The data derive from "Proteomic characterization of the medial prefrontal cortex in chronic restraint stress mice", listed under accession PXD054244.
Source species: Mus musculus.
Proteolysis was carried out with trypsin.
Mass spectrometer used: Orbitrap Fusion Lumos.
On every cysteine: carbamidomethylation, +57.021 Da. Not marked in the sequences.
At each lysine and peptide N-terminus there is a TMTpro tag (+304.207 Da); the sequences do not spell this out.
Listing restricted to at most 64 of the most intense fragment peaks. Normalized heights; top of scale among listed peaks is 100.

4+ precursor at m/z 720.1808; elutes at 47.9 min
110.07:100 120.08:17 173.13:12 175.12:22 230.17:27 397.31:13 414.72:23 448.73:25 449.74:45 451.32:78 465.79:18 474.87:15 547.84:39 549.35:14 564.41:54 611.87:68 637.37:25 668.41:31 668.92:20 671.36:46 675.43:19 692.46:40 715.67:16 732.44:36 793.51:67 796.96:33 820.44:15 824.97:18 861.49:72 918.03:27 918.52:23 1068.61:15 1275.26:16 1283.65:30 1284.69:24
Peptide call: EKIDQLQEELLHTQLK (prob. 99%)
Formula: C110[13C]21H220N26[15N]6O38 | Monoisotopic mass: 2876.6793 Da | Precursor mass error: +5.1 ppm | Bond coverage: 12 of 15 | Neutral mass: 2876.694 Da
Assignments: H immonium = 110.07 | y1 = 451.32 | b9++ = 861.49 | b5++ = 611.87 | y4 = 793.51 | y2 = 564.41 | y3 = 692.46 | b4++ = 547.84 | b7++ = 732.44 | b8++ = 796.96 | b6++ = 668.41 | b10++ = 918.03 | y3-NH3 = 675.43 | y5++ = 465.79 | p-H2O++++ = 715.67